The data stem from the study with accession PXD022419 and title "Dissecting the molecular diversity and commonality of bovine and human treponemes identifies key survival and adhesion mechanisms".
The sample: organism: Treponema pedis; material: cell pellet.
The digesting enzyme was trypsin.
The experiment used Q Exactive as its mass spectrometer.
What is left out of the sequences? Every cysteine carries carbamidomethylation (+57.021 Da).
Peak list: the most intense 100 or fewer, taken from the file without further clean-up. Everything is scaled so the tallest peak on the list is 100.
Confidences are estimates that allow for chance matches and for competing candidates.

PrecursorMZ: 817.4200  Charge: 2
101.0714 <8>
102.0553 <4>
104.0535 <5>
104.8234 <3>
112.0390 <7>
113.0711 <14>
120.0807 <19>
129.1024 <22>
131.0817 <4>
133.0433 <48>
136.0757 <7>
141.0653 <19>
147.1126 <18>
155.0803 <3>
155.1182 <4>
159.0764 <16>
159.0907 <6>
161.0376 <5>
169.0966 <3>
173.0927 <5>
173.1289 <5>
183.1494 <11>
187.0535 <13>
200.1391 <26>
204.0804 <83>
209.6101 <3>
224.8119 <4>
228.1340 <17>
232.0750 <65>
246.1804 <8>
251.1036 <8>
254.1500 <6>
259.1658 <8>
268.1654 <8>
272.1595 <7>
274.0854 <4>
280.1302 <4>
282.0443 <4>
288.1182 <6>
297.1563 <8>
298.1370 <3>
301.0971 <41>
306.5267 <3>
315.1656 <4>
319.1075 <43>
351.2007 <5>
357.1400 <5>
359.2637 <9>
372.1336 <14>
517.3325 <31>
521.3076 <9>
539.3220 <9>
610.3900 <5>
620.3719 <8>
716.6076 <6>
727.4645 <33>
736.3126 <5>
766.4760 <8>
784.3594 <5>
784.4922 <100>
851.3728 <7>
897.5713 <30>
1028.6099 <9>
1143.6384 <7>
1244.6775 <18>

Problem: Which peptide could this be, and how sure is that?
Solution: CASATDMIGPIGTLVK (confident)

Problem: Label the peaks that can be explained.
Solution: y1 at 147.1126, y2 at 246.1804, y3 at 359.2637, y5 at 517.3325, y7 at 727.4645, y8 at 784.4922, y9 at 897.5713, y10 at 1028.6099, y11 at 1143.6384, y12 at 1244.6775, b2 at 232.0750, b3 at 319.1075, y1-H2O at 129.1024, y8-H2O at 766.4760, b3-H2O at 301.0971, b4-H2O at 372.1336, a1 at 133.0433, a2 at 204.0804, int. AS-CO at 131.0817, int. AS-H2O at 141.0653, int. GP at 155.0803, int. AS at 159.0764, int. AT at 173.0927, int. IGT-H2O at 254.1500, int. IGP at 268.1654, int. IGT at 272.1595, int. ATD at 288.1182, imm M at 104.0535

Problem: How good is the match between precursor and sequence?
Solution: Expected m/z 817.4180; deviation +2.4 ppm.

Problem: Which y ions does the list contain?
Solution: y1, y2, y3, y5, y7, y8, y9, y10, y11 and y12.